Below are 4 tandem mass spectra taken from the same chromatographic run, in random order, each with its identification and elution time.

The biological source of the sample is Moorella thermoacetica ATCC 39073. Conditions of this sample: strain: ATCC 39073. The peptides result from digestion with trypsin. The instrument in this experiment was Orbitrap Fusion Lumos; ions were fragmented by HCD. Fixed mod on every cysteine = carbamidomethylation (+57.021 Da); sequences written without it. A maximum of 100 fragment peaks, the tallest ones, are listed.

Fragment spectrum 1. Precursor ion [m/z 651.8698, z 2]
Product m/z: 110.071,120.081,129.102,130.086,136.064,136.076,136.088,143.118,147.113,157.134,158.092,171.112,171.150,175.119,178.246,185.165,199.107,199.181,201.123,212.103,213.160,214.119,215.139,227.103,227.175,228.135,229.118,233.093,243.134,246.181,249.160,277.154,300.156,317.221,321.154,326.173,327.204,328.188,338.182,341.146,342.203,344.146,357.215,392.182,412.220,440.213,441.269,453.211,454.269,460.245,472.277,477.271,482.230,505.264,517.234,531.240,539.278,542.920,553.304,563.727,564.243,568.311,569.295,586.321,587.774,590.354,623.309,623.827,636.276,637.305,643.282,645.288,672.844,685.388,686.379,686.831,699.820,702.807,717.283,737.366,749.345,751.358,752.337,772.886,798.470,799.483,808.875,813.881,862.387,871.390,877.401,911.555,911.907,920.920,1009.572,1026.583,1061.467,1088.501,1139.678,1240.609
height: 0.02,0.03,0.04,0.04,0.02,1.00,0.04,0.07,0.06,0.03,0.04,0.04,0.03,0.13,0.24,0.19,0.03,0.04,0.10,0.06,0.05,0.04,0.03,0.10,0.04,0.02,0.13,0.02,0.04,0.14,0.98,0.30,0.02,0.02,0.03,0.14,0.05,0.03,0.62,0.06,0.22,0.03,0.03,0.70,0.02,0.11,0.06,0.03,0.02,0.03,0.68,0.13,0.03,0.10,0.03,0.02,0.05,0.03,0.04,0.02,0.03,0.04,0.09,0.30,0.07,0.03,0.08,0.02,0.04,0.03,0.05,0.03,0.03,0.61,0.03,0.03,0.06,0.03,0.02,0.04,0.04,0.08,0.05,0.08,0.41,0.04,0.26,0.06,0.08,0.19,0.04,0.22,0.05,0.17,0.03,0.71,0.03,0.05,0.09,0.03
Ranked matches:
  YLDLIVNPEVK (firm)
Peaks accounted for:
- 147.113: y1
- 246.181: y2
- 472.277: y4
- 586.321: y5
- 685.388: y6
- 798.470: y7
- 911.555: y8
- 1026.583: y9
- 277.154: b2
- 392.182: b3
- 505.264: b4
- 129.102: y1-H2O
- 130.086: y1-NH3
- 357.215: y3-H2O
- 454.269: y4-H2O
- 568.311: y5-H2O
- 569.295: y5-NH3
- 249.160: a2
- 477.271: a4
- 185.165: internal-IV-CO
- 199.107: internal-PE-CO
- 199.181: internal-LI-CO
- 201.123: internal-LD-CO
- 212.103: internal-NP
- 213.160: internal-IV
- 214.119: internal-VN
- 227.103: internal-PE
- 227.175: internal-LI
- 229.118: internal-LD
- 326.173: internal-PEV
- 327.204: internal-IVN
- 341.146: internal-NPE
- 342.203: internal-LDL
- 440.213: internal-VNPE
- 441.269: internal-DLIV
- 136.076: imm Y
tR = 77.6 min

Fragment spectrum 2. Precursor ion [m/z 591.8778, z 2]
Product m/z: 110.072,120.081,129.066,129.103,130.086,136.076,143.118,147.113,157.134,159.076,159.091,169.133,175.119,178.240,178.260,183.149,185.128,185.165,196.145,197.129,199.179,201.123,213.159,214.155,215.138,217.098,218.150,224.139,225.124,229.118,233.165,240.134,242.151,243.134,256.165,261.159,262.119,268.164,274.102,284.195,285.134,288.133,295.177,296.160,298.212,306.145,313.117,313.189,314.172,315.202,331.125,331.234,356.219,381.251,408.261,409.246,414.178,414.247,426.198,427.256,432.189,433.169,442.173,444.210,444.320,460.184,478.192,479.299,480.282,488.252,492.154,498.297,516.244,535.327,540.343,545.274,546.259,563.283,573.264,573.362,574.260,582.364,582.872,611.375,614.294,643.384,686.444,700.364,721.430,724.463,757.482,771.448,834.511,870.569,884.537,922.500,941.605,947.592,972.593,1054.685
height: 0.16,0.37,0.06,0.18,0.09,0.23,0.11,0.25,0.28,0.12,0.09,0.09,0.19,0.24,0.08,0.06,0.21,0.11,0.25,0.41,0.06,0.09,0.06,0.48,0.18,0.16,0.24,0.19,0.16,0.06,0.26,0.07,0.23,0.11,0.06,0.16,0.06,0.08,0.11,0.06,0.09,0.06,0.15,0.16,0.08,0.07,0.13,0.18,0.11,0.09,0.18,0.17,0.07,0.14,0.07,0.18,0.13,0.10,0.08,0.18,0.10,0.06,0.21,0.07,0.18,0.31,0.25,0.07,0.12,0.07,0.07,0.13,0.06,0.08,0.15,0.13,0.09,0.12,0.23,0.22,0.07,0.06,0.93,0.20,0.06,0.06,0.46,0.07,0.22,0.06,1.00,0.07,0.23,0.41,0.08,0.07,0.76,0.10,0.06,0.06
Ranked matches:
  QLALALELLAK (firm)
Peaks accounted for:
- 147.113: y1
- 218.150: y2
- 331.234: y3
- 444.320: y4
- 573.362: y5
- 686.444: y6
- 757.482: y7
- 870.569: y8
- 941.605: y9
- 1054.685: y10
- 242.151: b2
- 313.189: b3
- 129.103: y1-H2O
- 130.086: y1-NH3
- 201.123: y2-NH3
- 224.139: b2-H2O
- 225.124: b2-NH3
- 295.177: b3-H2O
- 296.160: b3-NH3
- 408.261: b4-H2O
- 409.246: b4-NH3
- 479.299: b5-H2O
- 480.282: b5-NH3
- 721.430: b7-H2O
- 834.511: b8-H2O
- 947.592: b9-H2O
- 214.155: a2
- 582.872: precursor-H2O^2
- 157.134: internal-LA-CO
- 185.128: internal-LA
- 215.138: internal-LE-CO
- 243.134: internal-LE
- 256.165: internal-ALA
- 298.212: internal-LAL
- 314.172: internal-ALE
- 356.219: internal-LEL
- 427.256: internal-LALE
tR = 99.1 min

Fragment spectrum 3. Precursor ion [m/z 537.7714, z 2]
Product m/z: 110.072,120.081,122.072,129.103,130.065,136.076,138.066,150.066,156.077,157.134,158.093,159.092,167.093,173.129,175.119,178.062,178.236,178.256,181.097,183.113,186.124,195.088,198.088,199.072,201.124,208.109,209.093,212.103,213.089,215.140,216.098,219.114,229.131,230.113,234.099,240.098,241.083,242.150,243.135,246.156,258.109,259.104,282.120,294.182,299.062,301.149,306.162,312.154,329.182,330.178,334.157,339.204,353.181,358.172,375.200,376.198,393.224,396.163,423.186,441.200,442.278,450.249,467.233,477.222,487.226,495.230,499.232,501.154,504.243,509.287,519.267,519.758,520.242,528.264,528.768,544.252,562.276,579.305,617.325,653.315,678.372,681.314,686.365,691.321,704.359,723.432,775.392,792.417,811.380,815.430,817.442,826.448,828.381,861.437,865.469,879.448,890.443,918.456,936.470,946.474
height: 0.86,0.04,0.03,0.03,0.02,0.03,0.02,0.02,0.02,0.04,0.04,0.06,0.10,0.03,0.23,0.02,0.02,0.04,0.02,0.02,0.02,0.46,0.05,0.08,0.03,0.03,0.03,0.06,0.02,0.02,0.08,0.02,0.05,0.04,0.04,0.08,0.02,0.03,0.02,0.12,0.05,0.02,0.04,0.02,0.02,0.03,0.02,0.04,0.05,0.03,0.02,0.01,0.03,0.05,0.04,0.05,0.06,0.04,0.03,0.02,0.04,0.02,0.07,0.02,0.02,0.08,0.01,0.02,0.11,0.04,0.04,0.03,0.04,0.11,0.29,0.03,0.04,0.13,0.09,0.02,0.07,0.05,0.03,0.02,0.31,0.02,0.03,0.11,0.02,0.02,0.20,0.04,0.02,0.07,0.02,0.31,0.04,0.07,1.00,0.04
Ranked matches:
  QEISLEEAR (good)
Peaks accounted for:
- 175.119: y1
- 246.156: y2
- 375.200: y3
- 504.243: y4
- 617.325: y5
- 704.359: y6
- 817.442: y7
- 258.109: b2
- 158.093: y1-NH3
- 229.131: y2-NH3
- 358.172: y3-NH3
- 240.098: b2-H2O
- 241.083: b2-NH3
- 353.181: b3-H2O
- 441.200: b4-NH3
- 811.380: b7-H2O
- 230.113: a2
- 528.768: precursor-H2O^2
Likely interfering peptide: HGSNVWFAR/2 at m/z 537.27, with b2 195.088, b3 282.120, y3 393.224, b4 396.163, b5 495.230, y4 579.305, y5 678.372, b6 681.314, y6 792.417, b7 828.381, y7 879.448, y8 936.470
tR = 32.8 min

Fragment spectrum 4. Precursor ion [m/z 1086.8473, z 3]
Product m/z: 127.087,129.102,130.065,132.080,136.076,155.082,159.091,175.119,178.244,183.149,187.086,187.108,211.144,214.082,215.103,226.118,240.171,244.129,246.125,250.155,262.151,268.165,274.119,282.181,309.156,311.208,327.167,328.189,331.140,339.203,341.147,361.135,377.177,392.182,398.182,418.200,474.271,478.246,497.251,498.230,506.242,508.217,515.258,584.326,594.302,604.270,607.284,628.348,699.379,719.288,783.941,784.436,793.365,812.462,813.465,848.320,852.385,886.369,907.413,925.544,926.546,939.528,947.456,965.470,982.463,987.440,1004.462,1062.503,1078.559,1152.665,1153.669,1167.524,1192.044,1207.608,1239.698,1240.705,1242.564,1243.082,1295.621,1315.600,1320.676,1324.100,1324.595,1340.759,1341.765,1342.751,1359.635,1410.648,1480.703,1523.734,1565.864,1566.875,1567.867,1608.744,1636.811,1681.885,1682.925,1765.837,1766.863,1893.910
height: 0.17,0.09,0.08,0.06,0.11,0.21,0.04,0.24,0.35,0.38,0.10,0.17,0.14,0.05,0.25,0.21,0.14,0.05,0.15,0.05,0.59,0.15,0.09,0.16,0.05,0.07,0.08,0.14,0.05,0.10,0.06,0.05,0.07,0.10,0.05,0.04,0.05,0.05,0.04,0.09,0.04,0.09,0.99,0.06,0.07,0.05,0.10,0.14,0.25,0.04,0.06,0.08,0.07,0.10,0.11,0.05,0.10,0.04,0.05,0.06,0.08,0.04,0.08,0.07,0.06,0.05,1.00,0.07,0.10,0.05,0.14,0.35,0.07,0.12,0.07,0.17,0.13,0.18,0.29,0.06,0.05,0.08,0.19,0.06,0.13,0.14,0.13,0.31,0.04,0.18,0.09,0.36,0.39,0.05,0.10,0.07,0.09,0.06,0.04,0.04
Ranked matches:
  SWGPIAYTGSDTEGAELIDKYPNWVMDSR (good)
Peaks accounted for:
- 175.119: y1
- 262.151: y2
- 377.177: y3
- 508.217: y4
- 607.284: y5
- 793.365: y6
- 907.413: y7
- 1004.462: y8
- 1167.524: y9
- 1295.621: y10
- 1410.648: y11
- 1523.734: y12
- 1636.811: y13
- 1765.837: y14
- 1893.910: y16
- 947.456: y16^2
- 1062.503: y18^2
- 1192.044: y21^2
- 1242.564: y22^2
- 1324.100: y23^2
- 1359.635: y24^2
- 274.119: b2
- 331.140: b3
- 987.440: y8-NH3
- 1315.600: y23-NH3^2
- 594.302: b6-H2O
- 246.125: a2
- 268.165: internal-GPI
- 282.181: internal-PIA
- 339.203: internal-GPIA
- 361.135: internal-TGSD
- 398.182: internal-PNW
- 497.251: internal-PNWV
- 136.076: imm Y
- 159.091: imm W
- 1324.595: y23^2 isotope
Likely interfering peptide: DVLYDPQTSGGLLIAIPQDR/2 at m/z 1086.08, with b2 215.103, y4 515.258, y6 699.379, y7 812.462, y8 925.544, y11 1152.665, y12 1239.698, y13 1340.759, y15 1565.864
tR = 104.1 min